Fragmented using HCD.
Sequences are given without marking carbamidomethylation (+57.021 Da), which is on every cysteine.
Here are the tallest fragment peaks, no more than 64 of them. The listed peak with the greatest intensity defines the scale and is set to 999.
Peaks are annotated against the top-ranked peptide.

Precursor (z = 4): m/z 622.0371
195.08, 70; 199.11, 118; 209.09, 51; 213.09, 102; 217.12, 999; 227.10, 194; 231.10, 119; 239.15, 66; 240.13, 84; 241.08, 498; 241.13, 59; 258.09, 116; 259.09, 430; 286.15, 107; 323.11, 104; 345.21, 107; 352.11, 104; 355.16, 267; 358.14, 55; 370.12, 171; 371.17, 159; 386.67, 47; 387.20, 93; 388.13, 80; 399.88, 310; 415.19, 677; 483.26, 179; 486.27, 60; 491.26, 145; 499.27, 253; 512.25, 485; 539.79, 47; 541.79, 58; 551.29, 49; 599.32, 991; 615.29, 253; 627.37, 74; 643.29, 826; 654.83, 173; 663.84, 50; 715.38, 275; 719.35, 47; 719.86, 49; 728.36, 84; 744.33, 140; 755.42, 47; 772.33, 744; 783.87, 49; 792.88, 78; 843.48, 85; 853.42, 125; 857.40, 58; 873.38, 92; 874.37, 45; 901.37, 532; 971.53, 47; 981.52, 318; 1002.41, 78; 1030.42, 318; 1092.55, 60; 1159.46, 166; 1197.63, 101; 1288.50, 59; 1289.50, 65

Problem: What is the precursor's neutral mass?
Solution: A neutral mass of 2484.119 Da follows from (m/z − 1.00728) × 4.

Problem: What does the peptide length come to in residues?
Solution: 20 amino acid residues.

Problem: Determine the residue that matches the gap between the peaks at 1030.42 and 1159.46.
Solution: Measured gap 129.04 versus residue mass 129.04: a match to glutamate (E).

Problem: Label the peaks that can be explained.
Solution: 217.12: y2 +PT, 345.21: y3 +K, 715.38: y6 +PCL, 843.48: y7 +K, 971.53: y8 +Q, 486.27: y8++, 1197.63: y10 +PE, 599.32: y10++, 399.88: y10+++, 663.84: y11++ +E, 728.36: y12++ +E, 792.88: y13++ +E, 857.40: y14++ +E, 286.15: b2 +RE, 415.19: b3 +E, 512.25: b4 +P, 643.29: b5 +M, 772.33: b6 +E, 386.67: b6++, 901.37: b7 +E, 1030.42: b8 +E, 1159.46: b9 +E, 1288.50: b10 +E, 199.11: y2-H2O, 541.79: y9-H2O++, 654.83: y11-H2O++, 719.35: y12-H2O++, 387.20: a3, 615.29: a5, 744.33: a6, 873.38: a7, 1002.41: a8, 209.09: EP-H2O internal, 227.10: EP internal, 231.10: EE-CO internal, 241.08: EE-H2O internal, 258.09: PC internal, 259.09: EE internal, 355.16: PEQ internal, 358.14: EPM internal, 370.12: EEE-H2O internal, 371.17: PCL internal, 388.13: EEE internal, 483.26: PEQK internal, 499.27: KPCL internal, 719.86: y12-H2O++ isotope, 1289.50: b10 isotope

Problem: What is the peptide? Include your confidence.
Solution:
1. REEPMEEEEEPEQKPCLKPT - secure, 99%

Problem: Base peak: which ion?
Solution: m/z 217.12 is identified as y2, representing the last 2 residues (PT), charge 1+.

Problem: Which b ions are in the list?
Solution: b2, b3, b4, b5, b6, b7, b8, b9 and b10.

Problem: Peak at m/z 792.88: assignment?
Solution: That peak, m/z 792.88, is y13++: the last 13 residues (EEEPEQKPCLKPT), charge 2+.